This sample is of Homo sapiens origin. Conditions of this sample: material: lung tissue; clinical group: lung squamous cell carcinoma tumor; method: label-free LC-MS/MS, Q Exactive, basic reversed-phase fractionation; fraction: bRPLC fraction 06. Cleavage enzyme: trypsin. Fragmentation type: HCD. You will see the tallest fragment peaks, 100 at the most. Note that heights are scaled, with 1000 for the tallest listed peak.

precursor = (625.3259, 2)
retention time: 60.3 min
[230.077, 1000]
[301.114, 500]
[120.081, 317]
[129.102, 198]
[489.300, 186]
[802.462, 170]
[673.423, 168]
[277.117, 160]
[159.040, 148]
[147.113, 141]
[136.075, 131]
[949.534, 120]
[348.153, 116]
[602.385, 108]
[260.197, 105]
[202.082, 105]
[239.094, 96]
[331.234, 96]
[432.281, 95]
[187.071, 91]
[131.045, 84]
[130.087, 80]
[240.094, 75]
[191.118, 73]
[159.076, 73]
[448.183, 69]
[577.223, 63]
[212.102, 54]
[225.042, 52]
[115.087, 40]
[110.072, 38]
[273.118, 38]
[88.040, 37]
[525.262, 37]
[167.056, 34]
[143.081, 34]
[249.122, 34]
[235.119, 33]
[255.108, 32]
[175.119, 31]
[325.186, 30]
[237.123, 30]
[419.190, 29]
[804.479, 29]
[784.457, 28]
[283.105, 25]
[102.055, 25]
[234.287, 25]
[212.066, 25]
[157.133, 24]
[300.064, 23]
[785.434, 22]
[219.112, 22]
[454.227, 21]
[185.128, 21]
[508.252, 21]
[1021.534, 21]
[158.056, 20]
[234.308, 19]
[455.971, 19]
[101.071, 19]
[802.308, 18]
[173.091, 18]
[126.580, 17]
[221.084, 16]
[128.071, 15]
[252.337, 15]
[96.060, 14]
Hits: {"[Carbamyl]-DAAFEALGTALK": "99%"}
Modified residues: carbamylation on the N-terminus | Calculated mass: 1248.6350 Da | Precursor mass error: +1.8 ppm | Share of listed intensity explained: 81% | From protein: Cytoskeleton-associated protein 5 (CKAP5, Q14008) | Protein positions: 457-468 | Taxon: Homo sapiens | Measured neutral mass: 1248.637 Da
Annotated peaks:
88.040  imm. D
102.055  imm. E
115.087  int. AA-CO
120.081  imm. F
129.102  y1-H2O
130.087  y1-NH3
131.045  a1
143.081  int. AA
147.113  y1
157.133  int. AL-CO
159.040  b1
159.076  int. GT
173.091  int. TA
185.128  int. AL
191.118  int. AF-CO
202.082  a2
212.066  b2-H2O
219.112  int. AF
230.077  b2
249.122  int. FE-CO
260.197  y2
273.118  a3
277.117  int. FE
283.105  b3-H2O
301.114  b3
331.234  y3
348.153  int. AFE
419.190  int. AAFE
432.281  y4
448.183  b4
489.300  y5
577.223  b5
602.385  y6
673.423  y7
784.457  y8-H2O
785.434  y8-NH3
802.462  y8
949.534  y9